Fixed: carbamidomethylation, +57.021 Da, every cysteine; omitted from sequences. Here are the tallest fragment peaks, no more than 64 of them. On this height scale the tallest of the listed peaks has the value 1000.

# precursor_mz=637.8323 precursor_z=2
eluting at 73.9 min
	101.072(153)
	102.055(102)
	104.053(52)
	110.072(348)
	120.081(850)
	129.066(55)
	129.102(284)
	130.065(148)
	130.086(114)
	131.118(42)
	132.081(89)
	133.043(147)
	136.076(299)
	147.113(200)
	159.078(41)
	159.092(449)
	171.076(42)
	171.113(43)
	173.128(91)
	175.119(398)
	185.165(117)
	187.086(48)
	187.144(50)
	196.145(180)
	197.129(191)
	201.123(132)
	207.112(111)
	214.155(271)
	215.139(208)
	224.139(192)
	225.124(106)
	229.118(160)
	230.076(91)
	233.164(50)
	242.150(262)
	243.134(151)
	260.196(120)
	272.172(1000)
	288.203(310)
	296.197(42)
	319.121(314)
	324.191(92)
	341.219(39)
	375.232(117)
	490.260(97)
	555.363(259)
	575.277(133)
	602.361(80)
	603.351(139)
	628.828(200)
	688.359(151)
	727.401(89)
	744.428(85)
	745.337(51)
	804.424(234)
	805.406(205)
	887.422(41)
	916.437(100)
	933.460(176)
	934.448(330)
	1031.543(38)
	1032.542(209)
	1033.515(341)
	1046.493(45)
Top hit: QLVESDIN(+0.98)SLR
Confidence in the match: 98%
PTMs: deamidation on N8
Formula: C53H91N15O21
Matched intensity: 31%
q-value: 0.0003
Protein: Keratin, type I cuticular Ha3-II (KRT33B, Q14525)
Protein positions: 153-163
Protein's organism: Homo sapiens
Observed mass: 1273.650 Da
Stretches of unproven order: Q1-L2, S5-D6
What each peak is: {"a1": 101.07, "Imm-E": 102.06, "y1": 175.12, "a2": 214.16, "b2-H2O": 224.14, "b2-NH3": 225.12, "b2": 242.15, "y2": 288.20, "b3-NH3": 324.19, "b3": 341.22, "y3": 375.23, "y4": 490.26, "y5": 603.35, "prec-H2O++": 628.83, "y7": 805.41, "y8-H2O": 916.44, "y8": 934.45, "y9": 1033.52}

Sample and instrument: The sample was obtained from Homo sapiens. Experimental condition: material: tumor tissue; clinical group: adamantinomatous craniopharyngioma. Proteolysis was carried out with trypsin. Spectra from Q Exactive Plus, fragmentation method HCD.